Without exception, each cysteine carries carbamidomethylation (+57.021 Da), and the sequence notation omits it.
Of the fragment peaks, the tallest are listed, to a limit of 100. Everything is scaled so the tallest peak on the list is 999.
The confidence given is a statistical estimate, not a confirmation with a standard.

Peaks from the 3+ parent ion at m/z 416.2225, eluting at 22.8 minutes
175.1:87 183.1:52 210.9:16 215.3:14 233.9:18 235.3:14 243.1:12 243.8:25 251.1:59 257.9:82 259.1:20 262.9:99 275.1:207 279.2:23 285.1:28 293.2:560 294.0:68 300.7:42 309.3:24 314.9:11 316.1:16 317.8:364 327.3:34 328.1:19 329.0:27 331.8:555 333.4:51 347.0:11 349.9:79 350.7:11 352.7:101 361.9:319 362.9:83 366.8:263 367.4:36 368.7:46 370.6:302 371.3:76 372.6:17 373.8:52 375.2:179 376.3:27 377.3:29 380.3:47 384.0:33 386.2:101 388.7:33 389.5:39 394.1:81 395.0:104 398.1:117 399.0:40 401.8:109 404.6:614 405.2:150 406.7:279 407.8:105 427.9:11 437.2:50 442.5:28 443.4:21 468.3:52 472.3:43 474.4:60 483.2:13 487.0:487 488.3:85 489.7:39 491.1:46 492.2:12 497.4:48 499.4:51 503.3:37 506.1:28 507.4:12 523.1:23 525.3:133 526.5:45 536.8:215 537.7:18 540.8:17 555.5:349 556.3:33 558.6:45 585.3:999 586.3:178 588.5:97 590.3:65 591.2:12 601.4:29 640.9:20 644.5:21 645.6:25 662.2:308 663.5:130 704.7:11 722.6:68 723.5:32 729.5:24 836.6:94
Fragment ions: 175.1 y1 +R, 375.2 y3 +AE, 488.3 y4 +L, 585.3 y5 +P, 293.2 y5++, 361.9 y6++ +H, 487.0 y8++ +HL, 555.5 y9++ +H, 370.6 y9+++, 275.1 b2 +HH, 525.3 b4 +HL, 331.8 b5++ +H, 380.3 b6++ +P, 472.3 b8++ +LA, 536.8 b9++ +E, 352.7 y6-H2O++, 376.3 y3 13C, 526.5 b4 13C, 586.3 y5 13C
Interpretation: HHHLHPLAER (secure)
Chemical formula: C55H83N21O13; Calculated mass: 1245.6479 Da; Mass error: -1.8 ppm; Share of listed intensity explained: 49%; Bond coverage: 8 of 9; Protein match: Microtubule cross-linking factor 1 (Mtcl1, Q3UHU5); Observed mass: 1245.646 Da; Order not shown by the fragments: H3-L4

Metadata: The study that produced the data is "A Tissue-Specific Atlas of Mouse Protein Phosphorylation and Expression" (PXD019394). The sample material stems from Mus musculus. Experimental condition: run type: fraction series; material: testis; extract: phosphopeptides, SCX-IMAC enrichment; fraction: 10. Protein digestion was performed with trypsin. Measured on LTQ Orbitrap (CID). MS2 resolution: low (0.5 m/z tolerance).